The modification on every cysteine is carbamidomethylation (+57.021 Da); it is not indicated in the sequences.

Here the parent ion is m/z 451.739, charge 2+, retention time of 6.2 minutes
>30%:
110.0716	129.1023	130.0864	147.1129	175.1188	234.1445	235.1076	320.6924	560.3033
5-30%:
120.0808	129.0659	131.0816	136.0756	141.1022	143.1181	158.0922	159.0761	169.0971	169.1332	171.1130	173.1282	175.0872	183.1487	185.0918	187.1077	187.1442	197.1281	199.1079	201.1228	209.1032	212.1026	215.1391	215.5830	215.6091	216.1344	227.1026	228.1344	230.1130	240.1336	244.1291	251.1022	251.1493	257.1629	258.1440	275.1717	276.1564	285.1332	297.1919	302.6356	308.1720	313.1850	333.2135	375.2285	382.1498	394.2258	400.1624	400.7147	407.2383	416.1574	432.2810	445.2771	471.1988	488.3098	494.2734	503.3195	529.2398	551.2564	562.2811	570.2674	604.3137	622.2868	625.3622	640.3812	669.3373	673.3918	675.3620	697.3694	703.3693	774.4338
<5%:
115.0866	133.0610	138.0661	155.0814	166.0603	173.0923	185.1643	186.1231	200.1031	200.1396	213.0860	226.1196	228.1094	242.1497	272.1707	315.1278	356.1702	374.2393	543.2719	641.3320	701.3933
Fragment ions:
129.1023 y1-H2O
110.0716 Imm-H
147.1129 y1
235.1076 a2
234.1445 y2
130.0864 y1-NH3
320.6924 y6 2+
503.3195 y5
471.1988 b4
120.0808 Imm-F
400.1624 b3
570.2674 b5
640.3812 y6
333.2135 y3
308.1720 HAV internal
216.1344 y2-H2O
669.3373 b6
432.2810 y4
382.1498 b3-H2O
407.2383 HAVV internal
394.2258 y7 2+
356.1702 FHA internal
Proposed peptide: DFHAVVSK (prob. 0.99)
Calculated monoisotopic mass: 901.4658 Da; Organism: Brachypodium distachyon; Neutral mass: 901.463 Da

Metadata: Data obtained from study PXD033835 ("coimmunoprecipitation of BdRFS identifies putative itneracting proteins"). Organism of origin: Brachypodium distachyon. The study looks for proteins that interact with the Brachypodium distachyon Regulator of Stress and Flowering protein (BdRFS) in healthy leaf tissue. An N-terminally His-SUMO-tagged BdRFS, truncated by its first 45 residues to make it soluble, was used as bait for co-immunoprecipitation, and the eluted proteins were identified by LC-MS/MS. Recorded for this sample: material: leaf; health: healthy; extract: co-immunoprecipitation eluate, in-gel trypsin digest. Digested with trypsin. Mass spectrometer Q Exactive HF, fragmentation HCD.